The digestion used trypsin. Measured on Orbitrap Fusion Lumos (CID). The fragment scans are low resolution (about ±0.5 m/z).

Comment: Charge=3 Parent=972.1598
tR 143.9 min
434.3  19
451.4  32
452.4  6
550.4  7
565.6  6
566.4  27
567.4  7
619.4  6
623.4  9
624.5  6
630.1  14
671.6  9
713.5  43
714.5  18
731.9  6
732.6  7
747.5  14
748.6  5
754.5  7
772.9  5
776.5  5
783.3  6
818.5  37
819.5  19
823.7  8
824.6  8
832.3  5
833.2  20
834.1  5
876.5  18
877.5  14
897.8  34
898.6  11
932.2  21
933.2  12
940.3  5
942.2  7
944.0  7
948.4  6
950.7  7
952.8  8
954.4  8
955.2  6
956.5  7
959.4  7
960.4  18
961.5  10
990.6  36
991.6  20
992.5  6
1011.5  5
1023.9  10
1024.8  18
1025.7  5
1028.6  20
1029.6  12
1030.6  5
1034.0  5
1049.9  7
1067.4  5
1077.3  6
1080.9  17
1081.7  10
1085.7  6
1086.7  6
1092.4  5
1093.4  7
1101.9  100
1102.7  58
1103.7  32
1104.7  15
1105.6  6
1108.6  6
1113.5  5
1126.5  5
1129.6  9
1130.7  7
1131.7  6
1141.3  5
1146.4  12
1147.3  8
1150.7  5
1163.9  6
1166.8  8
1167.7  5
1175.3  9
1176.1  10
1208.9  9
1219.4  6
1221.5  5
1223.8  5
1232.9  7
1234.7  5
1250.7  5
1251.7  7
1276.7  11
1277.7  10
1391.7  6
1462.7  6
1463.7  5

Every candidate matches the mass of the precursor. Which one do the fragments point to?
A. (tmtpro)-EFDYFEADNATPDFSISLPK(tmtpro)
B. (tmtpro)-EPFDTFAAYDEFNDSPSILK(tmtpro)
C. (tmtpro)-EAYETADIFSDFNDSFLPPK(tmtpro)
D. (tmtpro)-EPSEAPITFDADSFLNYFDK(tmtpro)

D = (tmtpro)-EPSEAPITFDADSFLNYFDK(tmtpro). How many b and y ions does each candidate match? 7 for A, 4 for B, 5 for C and 16 for D.

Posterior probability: 99%
Interpreted peaks:
mz,ion
451.4,y1
566.4,y2
713.5,y3
876.5,y4
990.6,y5
1103.7,y6
1250.7,y7
944.0,y13(2+)
434.3,b1
747.5,b4
818.5,b5
1028.6,b7
1129.6,b8
1276.7,b9
1391.7,b10
731.9,b11(2+)
833.2,b13(2+)
1101.9,b17(2+)
1175.3,b18(2+)
1085.7,y6-18
897.8,b14-18(2+)
452.4,y1 13C
567.4,y2 13C
714.5,y3 13C
748.6,b4 13C
819.5,b5 13C
991.6,y5 13C
1029.6,b7 13C
1104.7,y6 13C
1130.7,b8 13C
1277.7,b9 13C